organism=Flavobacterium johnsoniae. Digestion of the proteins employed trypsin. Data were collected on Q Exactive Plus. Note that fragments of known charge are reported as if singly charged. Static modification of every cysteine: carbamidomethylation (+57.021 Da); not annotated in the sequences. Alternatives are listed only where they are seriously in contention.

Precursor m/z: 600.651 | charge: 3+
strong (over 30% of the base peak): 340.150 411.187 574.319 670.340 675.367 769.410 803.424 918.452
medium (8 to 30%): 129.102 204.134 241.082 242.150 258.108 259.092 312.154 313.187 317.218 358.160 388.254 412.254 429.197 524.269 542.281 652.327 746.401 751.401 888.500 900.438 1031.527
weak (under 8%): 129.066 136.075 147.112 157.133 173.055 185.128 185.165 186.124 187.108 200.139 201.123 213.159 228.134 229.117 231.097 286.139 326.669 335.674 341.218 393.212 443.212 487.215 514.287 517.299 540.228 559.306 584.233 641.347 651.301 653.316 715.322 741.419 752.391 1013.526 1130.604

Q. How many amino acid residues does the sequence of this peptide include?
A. 18 residues in total.

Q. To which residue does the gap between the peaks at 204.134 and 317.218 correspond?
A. They sit 113.084 apart, and that matches leucine or isoleucine (L/I) (residue mass 113.084).

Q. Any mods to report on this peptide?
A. Yes (deamidation on N9).

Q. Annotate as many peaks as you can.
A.
- 147.11: y1
- 204.13: y2
- 317.22: y3
- 388.25: y4
- 517.30: y5
- 574.32: y6
- 675.37: y7
- 746.40: y8
- 803.42: y9
- 918.45: y10
- 1031.53: y11
- 1130.60: y12
- 259.09: b2
- 358.16: b3
- 429.20: b4
- 542.28: b5
- 670.34: b6
- 769.41: b7
- 129.10: y1-H2O
- 186.12: y2-H2O
- 187.11: y2-NH3
- 393.21: y9-H2O^2+
- 900.44: y10-H2O
- 1013.53: y11-H2O
- 241.08: b2-H2O
- 340.15: b3-H2O
- 411.19: b4-H2O
- 524.27: b5-H2O
- 652.33: b6-H2O
- 653.32: b6-NH3
- 751.40: b7-H2O
- 231.10: a2
- 514.29: a5
- 129.07: internal GA
- 157.13: internal AL-CO
- 173.06: internal N[Deamidated]G
- 185.13: internal AL
- 185.17: internal VI-CO
- 200.14: internal QV-CO
- 201.12: internal EV-CO
- 213.16: internal VI
- 228.13: internal QV
- 229.12: internal EV
- 242.15: internal LQ
- 258.11: internal GEA
- 286.14: internal IN[Deamidated]G
- 313.19: internal ALQ
- 341.22: internal LQV
- 412.25: internal VALQ

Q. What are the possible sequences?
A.
  EEVALQVIN[Deamidated]GATGEALGK (confidence 99%)

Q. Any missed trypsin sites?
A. No.

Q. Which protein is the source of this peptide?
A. Endothelin-converting enzyme/putative endopeptidase (SAMN05444388_108136, A0A1M5RHI3), residues 362 to 379.

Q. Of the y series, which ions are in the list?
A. y1, y2, y3, y4, y5, y6, y7, y8, y9, y10, y11 and y12.

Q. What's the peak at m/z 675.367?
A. Peak m/z 675.367 -> y7: the last 7 residues (TGEALGK), charge 1+.